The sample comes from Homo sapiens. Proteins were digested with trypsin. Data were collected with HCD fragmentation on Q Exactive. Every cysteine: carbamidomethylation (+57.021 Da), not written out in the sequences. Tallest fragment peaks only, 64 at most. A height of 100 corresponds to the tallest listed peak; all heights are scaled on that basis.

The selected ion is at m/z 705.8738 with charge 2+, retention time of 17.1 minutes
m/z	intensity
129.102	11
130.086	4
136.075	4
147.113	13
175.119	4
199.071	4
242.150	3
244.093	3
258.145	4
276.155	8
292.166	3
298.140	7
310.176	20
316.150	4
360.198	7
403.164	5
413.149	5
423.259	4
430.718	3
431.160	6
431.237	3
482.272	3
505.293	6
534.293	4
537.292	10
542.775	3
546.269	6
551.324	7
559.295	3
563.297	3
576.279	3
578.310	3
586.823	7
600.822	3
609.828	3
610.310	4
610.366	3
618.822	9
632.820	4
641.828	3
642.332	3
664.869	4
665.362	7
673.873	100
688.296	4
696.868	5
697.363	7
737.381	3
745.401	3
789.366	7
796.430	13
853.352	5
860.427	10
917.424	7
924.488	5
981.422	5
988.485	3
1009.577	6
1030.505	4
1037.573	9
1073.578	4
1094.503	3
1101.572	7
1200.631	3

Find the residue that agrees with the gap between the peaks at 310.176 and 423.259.
The gap equals 113.083 and corresponds to leucine or isoleucine (L/I), which has a residue mass of 113.084.

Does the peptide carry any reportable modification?
Yes; oxidation on M2.

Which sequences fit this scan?
RM[+15.9949]ELKADQLYK
Est. probability: 99%

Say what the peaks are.
precursor-CH4SO²⁺ = 673.873 | y2 = 310.176 | b7-CH4SO = 796.430 | y1 = 147.113 | y1-H2O = 129.102 | b7 = 860.427 | y10-H2O²⁺ = 618.822 | b9-CH4SO = 1037.573 | precursor-NH3²⁺ = 697.363 | b9 = 1101.572 | b4 = 546.269 | precursor-H2O²⁺ = 696.868 | b8-CH4SO = 924.488 | y1-NH3 = 130.086 | b10²⁺ = 632.820 | y3 = 423.259 | y4-NH3 = 534.293 | imm Y = 136.075 | a9 = 1073.578 | b5-CH4SO = 610.366 | b10-CH4SO = 1200.631 | b9-NH3²⁺ = 542.775 | b8 = 988.485 | y2-H2O = 292.166 | b7²⁺ = 430.718 | b6 = 745.401 | y6 = 737.381 | b4-CH4SO = 482.272

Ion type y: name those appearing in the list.
y1, y2, y3 and y6.